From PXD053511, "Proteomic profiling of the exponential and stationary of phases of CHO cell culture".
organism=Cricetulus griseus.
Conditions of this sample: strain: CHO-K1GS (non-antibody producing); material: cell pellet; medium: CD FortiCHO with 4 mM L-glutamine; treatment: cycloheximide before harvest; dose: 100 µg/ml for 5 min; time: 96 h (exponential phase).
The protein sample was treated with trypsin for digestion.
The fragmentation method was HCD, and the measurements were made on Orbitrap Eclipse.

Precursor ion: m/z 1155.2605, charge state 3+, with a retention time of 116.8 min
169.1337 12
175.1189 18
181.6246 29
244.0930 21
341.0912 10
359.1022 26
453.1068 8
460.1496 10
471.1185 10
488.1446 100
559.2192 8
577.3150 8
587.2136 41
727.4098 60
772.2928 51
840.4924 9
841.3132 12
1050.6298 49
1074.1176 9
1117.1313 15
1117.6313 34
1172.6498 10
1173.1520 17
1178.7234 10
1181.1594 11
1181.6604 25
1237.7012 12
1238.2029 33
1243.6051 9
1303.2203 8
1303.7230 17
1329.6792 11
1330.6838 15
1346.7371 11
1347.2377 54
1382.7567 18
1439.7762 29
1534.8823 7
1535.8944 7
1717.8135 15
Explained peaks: {"y7": 727.4098, "y8": 840.4924, "y10": 1050.6298, "y11": 1178.7234, "y14": 1534.8823, "y20^2": 1117.1313, "y21^2": 1181.1594, "y22^2": 1237.7012, "y23^2": 1303.2203, "y24^2": 1346.7371, "b3": 359.1022, "b4": 488.1446, "b5": 587.2136, "b7": 772.2928, "y21-NH3^2": 1172.6498, "b3-H2O": 341.0912, "b4-NH3": 471.1185, "b8-H2O": 841.3132, "a4": 460.1496, "a5": 559.2192, "internal NE": 244.0930, "y20^2 isotope": 1117.6313, "y21-NH3^2 isotope": 1173.1520, "y21^2 isotope": 1181.6604, "y22^2 isotope": 1238.2029, "y23^2 isotope": 1303.7230, "y14 isotope": 1535.8944}
ID: C[Pyro-carbamidomethyl]TNEVNASMLQSQQEIIENLKPLLPAGIQNK
Certainty: toss-up
Precursor neutral mass: 3462.760 Da